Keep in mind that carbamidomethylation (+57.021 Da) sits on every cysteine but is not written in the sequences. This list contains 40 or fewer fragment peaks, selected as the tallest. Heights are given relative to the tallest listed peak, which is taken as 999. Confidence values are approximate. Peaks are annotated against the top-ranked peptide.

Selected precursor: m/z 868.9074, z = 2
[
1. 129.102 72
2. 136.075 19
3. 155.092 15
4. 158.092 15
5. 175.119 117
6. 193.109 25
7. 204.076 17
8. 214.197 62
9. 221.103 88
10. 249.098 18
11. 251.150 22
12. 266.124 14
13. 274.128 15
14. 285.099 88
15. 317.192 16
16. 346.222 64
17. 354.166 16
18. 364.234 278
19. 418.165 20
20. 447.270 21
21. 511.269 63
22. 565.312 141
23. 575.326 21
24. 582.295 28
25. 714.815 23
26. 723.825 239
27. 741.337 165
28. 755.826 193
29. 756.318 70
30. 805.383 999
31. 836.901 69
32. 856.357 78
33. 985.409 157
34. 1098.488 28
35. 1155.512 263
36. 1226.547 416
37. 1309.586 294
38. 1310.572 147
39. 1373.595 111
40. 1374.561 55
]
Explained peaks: 1226.547 [y11], 1309.586 [y12-CH4SO], 364.234 [b3], 1155.512 [y10], 723.825 [y13-CH4SO++], 755.826 [y13++], 741.337 [y6], 985.409 [y8], 175.119 [y1], 1373.595 [y12], 285.099 [int(HM(ox))], 856.357 [y7], 346.222 [b3-H2O], 511.269 [b4], 1098.488 [y9], 251.150 [int(LH)], 575.326 [b6-CH4SO], 447.270 [b4-CH4SO], 136.075 [imm Y], 317.192 [y3], 158.092 [y1-NH3]
Shortlist: {"LLHM(ox)AGIEDCYTAAR": "confident, 99%"}
Modified residues: oxidation on M4 | Formula: C73H117N21O24S2 | Mass error: -1.1 ppm | Explained intensity: 59% | Bonds covered: 10 of 14 | Precursor neutral mass: 1735.800 Da | Order taken from the database: C10-T12

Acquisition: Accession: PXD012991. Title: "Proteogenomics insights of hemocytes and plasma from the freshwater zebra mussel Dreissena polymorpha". The material is from Dreissena polymorpha. Protease: trypsin. The instrument in this experiment was Q Exactive.